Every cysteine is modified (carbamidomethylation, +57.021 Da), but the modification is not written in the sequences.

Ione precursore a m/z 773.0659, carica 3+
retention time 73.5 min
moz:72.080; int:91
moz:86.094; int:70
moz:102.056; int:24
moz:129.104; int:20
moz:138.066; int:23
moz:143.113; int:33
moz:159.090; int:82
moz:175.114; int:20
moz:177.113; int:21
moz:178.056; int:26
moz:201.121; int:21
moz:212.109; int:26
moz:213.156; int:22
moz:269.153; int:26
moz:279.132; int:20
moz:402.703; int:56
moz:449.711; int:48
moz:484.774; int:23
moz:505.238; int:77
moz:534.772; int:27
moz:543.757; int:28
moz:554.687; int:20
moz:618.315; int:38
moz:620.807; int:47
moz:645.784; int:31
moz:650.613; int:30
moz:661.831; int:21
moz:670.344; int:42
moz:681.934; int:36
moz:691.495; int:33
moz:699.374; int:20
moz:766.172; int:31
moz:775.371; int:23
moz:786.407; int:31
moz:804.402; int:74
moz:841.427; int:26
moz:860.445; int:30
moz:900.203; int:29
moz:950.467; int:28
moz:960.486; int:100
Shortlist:
* VATESNLAAQTATVGVWIDAGSR (prob. 60%)
Explained peaks: 72.080 [Imm-V]; 86.094 [Imm-L/I]; 102.056 [Imm-E]; 159.090 [Imm-W]; 402.703 [y7^2+]; 505.238 [y5]; 618.315 [y6]; 786.407 [b8]; 804.402 [y7]; 950.467 [y19-NH3^2+]; 960.486 [y9]

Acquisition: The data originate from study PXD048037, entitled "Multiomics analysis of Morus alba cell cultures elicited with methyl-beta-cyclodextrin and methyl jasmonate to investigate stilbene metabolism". This one is from Morus alba. The sample: material: suspension culture cells; extract: total protein, phenol extraction, tryptic digest. Peptides were generated by digestion with trypsin. Data were collected with CID fragmentation on 6550 iFunnel Q-TOF LC/MS.